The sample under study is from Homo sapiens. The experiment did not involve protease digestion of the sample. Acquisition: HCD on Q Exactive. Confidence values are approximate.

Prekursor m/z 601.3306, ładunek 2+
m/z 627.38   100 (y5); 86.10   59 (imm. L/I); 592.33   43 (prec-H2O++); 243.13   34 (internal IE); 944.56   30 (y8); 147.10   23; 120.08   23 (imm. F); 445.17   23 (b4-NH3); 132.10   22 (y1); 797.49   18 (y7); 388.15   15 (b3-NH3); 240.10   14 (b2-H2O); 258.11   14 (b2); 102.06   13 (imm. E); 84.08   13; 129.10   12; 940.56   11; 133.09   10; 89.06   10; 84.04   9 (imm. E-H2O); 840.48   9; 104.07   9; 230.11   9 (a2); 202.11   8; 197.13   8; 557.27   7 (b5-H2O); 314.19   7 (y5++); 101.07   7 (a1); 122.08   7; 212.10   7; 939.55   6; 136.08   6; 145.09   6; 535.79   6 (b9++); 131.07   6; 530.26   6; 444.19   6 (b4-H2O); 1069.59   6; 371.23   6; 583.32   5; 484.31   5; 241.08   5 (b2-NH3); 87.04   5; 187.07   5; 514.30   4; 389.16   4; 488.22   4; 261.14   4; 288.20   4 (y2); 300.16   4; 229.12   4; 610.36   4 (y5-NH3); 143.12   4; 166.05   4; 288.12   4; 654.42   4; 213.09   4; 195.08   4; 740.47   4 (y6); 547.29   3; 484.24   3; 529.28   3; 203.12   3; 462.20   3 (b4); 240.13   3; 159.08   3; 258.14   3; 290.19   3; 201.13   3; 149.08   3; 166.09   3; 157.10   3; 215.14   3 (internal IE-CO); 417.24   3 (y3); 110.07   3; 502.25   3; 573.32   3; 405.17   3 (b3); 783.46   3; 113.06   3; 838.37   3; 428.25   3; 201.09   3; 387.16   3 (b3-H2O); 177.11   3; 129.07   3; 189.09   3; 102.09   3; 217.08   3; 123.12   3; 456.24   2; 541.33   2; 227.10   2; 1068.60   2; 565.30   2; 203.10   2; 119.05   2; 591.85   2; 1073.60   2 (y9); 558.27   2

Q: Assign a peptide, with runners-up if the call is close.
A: QEFGIPIERL
Match confidence: near certain, 99%